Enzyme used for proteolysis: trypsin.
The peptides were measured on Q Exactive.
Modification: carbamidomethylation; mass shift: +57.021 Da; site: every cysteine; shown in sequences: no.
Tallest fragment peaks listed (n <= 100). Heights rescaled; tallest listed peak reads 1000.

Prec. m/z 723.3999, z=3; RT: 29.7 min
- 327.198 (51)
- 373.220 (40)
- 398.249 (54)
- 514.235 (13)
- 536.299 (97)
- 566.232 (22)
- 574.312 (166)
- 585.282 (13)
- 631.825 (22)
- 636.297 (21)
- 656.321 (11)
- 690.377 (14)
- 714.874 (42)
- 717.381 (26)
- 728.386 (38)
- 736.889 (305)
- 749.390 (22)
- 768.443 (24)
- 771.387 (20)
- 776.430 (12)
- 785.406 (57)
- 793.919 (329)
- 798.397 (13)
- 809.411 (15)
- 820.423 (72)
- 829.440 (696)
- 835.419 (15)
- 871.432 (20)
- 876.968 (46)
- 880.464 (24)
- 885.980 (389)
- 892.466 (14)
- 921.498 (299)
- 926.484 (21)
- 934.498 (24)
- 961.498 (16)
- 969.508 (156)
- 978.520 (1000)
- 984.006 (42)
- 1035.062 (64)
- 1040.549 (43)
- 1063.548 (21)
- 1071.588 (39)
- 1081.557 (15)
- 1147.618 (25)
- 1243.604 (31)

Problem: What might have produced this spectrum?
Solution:
#1 VINALANPIDGRGKISASESR (very high)

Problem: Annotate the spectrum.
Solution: b3 (327.198), y11²⁺ (574.312), y12²⁺ (631.825), y6 (636.297), y20³⁺ (690.377), y14-NH3²⁺ (728.386), y14²⁺ (736.889), y7 (749.390), b8-NH3 (776.430), y15-NH3²⁺ (785.406), y15²⁺ (793.919), y16-H2O²⁺ (820.423), y16²⁺ (829.440), y17-H2O²⁺ (876.968), y17²⁺ (885.980), y18²⁺ (921.498), y9 (934.498), y19-H2O²⁺ (969.508), y19²⁺ (978.520), y20²⁺ (1035.062), y11 (1147.618)